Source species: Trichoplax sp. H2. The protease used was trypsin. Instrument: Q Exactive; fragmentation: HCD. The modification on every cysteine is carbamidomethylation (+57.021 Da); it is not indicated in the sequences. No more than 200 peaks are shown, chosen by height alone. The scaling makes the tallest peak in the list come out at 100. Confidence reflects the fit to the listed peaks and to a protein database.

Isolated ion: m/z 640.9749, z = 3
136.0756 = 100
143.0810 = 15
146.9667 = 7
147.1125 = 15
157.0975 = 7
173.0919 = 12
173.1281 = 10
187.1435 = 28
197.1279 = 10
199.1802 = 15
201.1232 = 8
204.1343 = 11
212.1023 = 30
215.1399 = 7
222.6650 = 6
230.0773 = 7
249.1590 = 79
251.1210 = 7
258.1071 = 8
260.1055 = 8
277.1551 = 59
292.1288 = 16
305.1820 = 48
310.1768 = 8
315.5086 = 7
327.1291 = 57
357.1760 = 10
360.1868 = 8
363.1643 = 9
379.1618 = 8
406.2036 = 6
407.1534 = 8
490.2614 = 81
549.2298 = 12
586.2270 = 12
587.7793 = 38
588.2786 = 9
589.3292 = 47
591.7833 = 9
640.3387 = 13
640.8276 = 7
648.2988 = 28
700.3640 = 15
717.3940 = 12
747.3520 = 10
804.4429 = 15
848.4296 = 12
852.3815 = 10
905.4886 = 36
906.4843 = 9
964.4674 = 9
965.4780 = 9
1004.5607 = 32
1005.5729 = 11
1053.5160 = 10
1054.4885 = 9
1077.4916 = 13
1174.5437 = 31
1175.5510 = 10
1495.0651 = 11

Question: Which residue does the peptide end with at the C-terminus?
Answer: Lysine, written K.

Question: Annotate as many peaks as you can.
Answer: immonium Y at 136.0756; y5 at 490.2614; internal PND at 327.1291; y3 at 305.1820; y6 at 589.3292; y11++ at 587.7793; y11 at 1174.5437; internal PN at 212.1023; b7 at 648.2988; internal AGY at 292.1288; b2 at 143.0810; y1 at 147.1125; y7-NH3 at 700.3640; y10 at 1077.4916; y7 at 717.3940; y8 at 848.4296; internal PNDMQ at 586.2270; y2 at 204.1343; internal VP at 197.1279; y14++ at 747.3520; y11 isotope at 1175.5510; b4 at 357.1760; y11++ isotope at 588.2786; internal MQ at 260.1055; internal DAGY at 407.1534; internal ND at 230.0773; internal VG at 157.0975

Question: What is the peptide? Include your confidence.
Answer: AAVDAGYVPNDMQVGQTGK (0.99)

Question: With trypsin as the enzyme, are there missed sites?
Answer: None present.

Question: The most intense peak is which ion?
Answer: m/z 136.0756 corresponds to immonium Y, i.e. the immonium ion of tyrosine.

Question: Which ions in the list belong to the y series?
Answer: y1, y2, y3, y5, y6, y7, y8, y10, y11 and y14.

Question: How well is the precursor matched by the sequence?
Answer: Expected m/z 640.9755; deviation -1.0 ppm.